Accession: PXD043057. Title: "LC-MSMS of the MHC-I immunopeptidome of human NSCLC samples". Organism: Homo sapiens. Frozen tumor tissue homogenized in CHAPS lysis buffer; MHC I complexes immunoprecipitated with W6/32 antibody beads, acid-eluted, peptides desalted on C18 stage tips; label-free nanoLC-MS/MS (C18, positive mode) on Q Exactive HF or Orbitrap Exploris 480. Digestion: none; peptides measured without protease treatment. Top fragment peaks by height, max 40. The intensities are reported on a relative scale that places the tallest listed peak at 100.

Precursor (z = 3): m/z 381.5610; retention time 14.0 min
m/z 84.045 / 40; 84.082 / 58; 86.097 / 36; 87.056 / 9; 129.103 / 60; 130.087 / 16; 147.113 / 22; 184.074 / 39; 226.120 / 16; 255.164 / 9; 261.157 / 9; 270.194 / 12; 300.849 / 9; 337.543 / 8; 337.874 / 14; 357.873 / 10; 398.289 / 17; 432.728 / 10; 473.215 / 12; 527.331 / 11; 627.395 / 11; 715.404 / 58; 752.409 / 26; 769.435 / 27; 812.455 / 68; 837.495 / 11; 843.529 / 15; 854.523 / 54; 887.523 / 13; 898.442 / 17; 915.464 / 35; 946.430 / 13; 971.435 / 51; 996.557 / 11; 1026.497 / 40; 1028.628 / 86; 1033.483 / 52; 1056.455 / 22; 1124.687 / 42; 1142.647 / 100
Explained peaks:
84.045 → imm. E-H2O
84.082 → imm. K-NH3
86.097 → imm. L/I
87.056 → imm. N
129.103 → y1-H2O
130.087 → y1-NH3
147.113 → y1
255.164 → b4-H2O++
261.157 → y2
270.194 → b2
398.289 → b3
527.331 → b4
752.409 → b7-NH3
769.435 → b7
996.557 → b9
Best hit: RLKEGANINK
Match confidence: 99%
Modified residues: none | Explained intensity: 31% | Observed mass: 1141.661 Da | Order taken from the database: R1-L2, G5-N7